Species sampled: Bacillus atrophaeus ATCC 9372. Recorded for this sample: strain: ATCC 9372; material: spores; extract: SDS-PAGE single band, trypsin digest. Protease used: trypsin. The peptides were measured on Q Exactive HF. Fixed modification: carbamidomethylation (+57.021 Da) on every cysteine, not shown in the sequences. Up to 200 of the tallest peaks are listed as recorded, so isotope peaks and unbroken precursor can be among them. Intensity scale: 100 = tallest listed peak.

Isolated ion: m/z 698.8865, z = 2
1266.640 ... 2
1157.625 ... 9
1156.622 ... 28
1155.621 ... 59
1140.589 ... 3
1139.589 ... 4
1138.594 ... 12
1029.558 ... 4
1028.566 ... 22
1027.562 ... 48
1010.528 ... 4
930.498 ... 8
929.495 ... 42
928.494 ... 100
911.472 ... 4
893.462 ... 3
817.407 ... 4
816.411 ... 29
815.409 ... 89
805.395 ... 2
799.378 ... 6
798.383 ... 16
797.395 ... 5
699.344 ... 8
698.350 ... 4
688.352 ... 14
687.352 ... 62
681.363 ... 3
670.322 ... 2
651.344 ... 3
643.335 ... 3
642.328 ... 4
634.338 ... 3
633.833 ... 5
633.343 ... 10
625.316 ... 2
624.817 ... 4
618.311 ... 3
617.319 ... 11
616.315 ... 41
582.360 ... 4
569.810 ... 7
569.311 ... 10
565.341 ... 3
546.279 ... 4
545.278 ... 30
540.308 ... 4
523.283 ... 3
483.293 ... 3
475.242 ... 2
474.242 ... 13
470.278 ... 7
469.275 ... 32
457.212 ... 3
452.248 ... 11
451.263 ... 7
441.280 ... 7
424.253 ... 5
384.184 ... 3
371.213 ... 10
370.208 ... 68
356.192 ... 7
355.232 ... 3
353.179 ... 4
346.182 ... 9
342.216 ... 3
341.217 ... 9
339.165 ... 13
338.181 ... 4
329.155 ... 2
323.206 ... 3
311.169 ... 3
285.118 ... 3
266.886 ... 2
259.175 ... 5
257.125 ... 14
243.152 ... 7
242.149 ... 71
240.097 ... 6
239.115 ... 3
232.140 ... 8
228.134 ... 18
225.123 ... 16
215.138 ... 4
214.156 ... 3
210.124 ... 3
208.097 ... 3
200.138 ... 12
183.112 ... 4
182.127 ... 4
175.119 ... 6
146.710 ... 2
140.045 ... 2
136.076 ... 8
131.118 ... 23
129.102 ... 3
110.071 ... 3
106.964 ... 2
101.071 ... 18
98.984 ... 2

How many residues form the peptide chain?
Peptide length = 13 residues.

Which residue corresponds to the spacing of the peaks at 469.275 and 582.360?
They sit 113.085 apart, and that matches leucine or isoleucine (L/I) (residue mass 113.084).

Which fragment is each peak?
  175.119 y1 +R
  232.140 y2 +G
  346.182 y3 +N
  474.242 y4 +Q
  545.278 y5 +A
  616.315 y6 +A
  687.352 y7 +A
  815.409 y8 +Q
  928.494 y9 +I
  1027.562 y10 +V
  1155.621 y11 +Q
  242.149 b2 +IQ
  370.208 b3 +Q
  469.275 b4 +V
  582.360 b5 +I
  329.155 y3-NH3
  457.212 y4-NH3
  670.322 y7-NH3
  798.383 y8-NH3
  911.472 y9-NH3
  1010.528 y10-NH3
  1138.594 y11-NH3
  633.833 y12-NH3++
  225.123 b2-NH3
  353.179 b3-NH3
  451.263 b4-H2O
  452.248 b4-NH3
  214.156 a2
  441.280 a4
  200.138 int QV-CO
  228.134 int QV
  257.125 int QQ
  341.217 int QVI
  356.192 int QQV
  101.071 imm Q
  243.152 b2 iso1
  371.213 b3 iso1
  470.278 b4 iso1
  475.242 y4 iso1
  546.279 y5 iso1
  617.319 y6 iso1
  634.338 y12-NH3++ iso1
  688.352 y7 iso1
  816.411 y8 iso1
  817.407 y8 iso2
  929.495 y9 iso1
  930.498 y9 iso2
  1028.566 y10 iso1
  1139.589 y11-NH3 iso1
  1140.589 y11-NH3 iso2
  1156.622 y11 iso1
  1157.625 y11 iso2

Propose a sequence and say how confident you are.
1) IQQVIQAAAQNGR - 99%

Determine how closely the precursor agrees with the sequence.
Theory gives m/z 698.8864; the error is then +0.1 ppm.

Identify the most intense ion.
The peak at m/z 928.494 is the ion y9, which here means the last 9 residues (IQAAAQNGR), charge 1+.

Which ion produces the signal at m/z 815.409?
The signal at m/z 815.409 corresponds to y8, namely the last 8 residues (QAAAQNGR), charge 1+.

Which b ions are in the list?
b2, b3, b4 and b5.